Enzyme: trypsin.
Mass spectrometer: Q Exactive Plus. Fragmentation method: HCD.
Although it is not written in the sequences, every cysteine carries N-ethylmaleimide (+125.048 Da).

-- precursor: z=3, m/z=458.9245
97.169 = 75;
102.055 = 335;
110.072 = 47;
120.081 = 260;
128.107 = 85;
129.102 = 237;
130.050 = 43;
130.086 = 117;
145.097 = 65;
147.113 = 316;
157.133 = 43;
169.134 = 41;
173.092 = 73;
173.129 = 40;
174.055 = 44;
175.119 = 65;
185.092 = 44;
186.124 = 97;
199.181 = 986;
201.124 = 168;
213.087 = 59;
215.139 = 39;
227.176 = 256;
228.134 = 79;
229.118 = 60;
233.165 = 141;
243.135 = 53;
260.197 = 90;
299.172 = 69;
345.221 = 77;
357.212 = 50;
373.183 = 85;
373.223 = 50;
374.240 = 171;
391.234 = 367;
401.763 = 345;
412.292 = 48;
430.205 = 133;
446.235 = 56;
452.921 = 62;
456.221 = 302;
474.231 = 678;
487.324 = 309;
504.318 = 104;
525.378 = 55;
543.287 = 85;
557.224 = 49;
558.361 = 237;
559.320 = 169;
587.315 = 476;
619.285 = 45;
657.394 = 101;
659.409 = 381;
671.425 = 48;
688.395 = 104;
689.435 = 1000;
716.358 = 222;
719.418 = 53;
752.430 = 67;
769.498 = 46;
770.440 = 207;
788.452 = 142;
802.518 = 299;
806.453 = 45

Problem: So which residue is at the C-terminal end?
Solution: Lysine (K)

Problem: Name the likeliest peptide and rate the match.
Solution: {"RDTTLETALNIK": "99%"}

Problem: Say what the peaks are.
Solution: 474.231 (b4+); 587.315 (b5+); 659.409 (y6+); 102.055 (immonium E); 147.113 (y1+); 487.324 (y4+); 456.221 (b4-H2O+); 558.361 (y5+); 129.102 (y1-H2O+); 716.358 (b6+); 770.440 (y7-H2O+); 374.240 (y3+); 559.320 (a5+); 788.452 (y7+); 130.086 (y1-NH3+); 260.197 (y2+); 373.183 (b3+); 299.172 (internal ALN); 452.921 (precursor-H2O+++); 446.235 (a4+); 357.212 (y3-NH3+)

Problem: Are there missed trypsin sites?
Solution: Yes: after R1 (1 in all).

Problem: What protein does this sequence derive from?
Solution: ATP-dependent helicase brm (brm, P25439), residues 467 to 478.

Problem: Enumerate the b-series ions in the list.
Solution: b3, b4, b5 and b6.